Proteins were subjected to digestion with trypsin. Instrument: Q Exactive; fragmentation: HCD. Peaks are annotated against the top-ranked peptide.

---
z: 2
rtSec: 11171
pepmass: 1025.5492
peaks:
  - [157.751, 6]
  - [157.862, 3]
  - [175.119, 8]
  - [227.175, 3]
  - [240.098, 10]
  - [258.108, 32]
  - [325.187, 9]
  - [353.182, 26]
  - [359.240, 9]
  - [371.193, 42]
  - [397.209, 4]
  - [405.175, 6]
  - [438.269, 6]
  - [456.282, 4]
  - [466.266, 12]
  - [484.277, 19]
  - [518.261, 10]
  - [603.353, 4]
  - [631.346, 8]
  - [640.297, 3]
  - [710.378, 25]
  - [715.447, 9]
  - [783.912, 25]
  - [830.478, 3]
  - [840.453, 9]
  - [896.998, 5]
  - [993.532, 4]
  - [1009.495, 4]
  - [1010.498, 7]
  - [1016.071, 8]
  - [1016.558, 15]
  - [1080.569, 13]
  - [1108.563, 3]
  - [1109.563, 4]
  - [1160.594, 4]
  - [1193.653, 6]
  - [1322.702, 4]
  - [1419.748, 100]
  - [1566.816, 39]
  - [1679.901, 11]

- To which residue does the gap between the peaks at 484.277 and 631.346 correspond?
  Between the peaks lies a gap of 147.069, matching phenylalanine (F), for which the residue mass is 147.068.

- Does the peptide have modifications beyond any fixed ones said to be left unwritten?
  None to report.

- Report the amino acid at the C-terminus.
  Arginine, R.

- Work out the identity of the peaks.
    175.12 y1
  993.53 y8
  1080.57 y9
  1193.65 y10
  1322.70 y11
  1419.75 y12
  710.38 y12^2
  1566.82 y13
  783.91 y13^2
  1679.90 y14
  840.45 y14^2
  897.00 y15^2
  258.11 b2
  371.19 b3
  484.28 b4
  631.35 b5
  240.10 b2-H2O
  353.18 b3-H2O
  466.27 b4-H2O
  456.28 a4
  603.35 a5
  227.18 internal LI

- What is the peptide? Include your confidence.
  EQLIFPEISFDKIDSIR 0.99

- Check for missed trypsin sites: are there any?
  Missed cleavages: 1; C-terminal to K12.